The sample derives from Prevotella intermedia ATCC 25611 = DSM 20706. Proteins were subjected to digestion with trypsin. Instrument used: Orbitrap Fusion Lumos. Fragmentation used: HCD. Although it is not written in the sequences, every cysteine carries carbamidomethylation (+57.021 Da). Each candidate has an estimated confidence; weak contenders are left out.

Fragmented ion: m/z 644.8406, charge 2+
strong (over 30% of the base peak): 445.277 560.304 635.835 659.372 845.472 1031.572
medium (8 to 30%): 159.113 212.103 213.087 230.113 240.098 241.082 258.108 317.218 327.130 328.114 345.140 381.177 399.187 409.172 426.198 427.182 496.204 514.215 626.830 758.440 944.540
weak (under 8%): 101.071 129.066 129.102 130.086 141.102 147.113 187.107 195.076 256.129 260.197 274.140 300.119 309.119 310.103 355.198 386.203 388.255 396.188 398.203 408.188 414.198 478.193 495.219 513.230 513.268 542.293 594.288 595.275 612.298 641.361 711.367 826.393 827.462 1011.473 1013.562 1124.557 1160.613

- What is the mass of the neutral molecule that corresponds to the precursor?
  1287.667 Da, i.e. (m/z − 1.00728) × 2.

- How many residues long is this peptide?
  A total of 13 residues.

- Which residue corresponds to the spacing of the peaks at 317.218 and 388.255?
  The difference is 71.037, which corresponds to alanine (A), residue mass 71.037.

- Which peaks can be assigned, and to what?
  147.11,y1 +K
260.20,y2 +L
317.22,y3 +G
388.26,y4 +A
445.28,y5 +G
560.30,y6 +N[Deamidated]
659.37,y7 +V
758.44,y8 +V
845.47,y9 +S
944.54,y10 +V
1031.57,y11 +S
1160.61,y12 +E
258.11,b2 +QE
345.14,b3 +S
129.10,y1-H2O
130.09,y1-NH3
827.46,y9-H2O
1013.56,y11-H2O
240.10,b2-H2O
241.08,b2-NH3
327.13,b3-H2O
328.11,b3-NH3
426.20,b4-H2O
427.18,b4-NH3
513.23,b5-H2O
514.22,b5-NH3
612.30,b6-H2O
711.37,b7-H2O
826.39,b8-H2O
1011.47,b11-H2O
1124.56,b12-H2O
101.07,a1
230.11,a2
635.84,parent-H2O++
129.07,internal-GA
159.11,internal-SV-CO
187.11,internal-SV
256.13,internal-SVS-H2O
274.14,internal-SVS

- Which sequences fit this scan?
  * QESVSVVN[Deamidated]GAGLK: confident

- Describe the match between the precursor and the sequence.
  Error -0.3 ppm vs. calculated m/z 644.8408.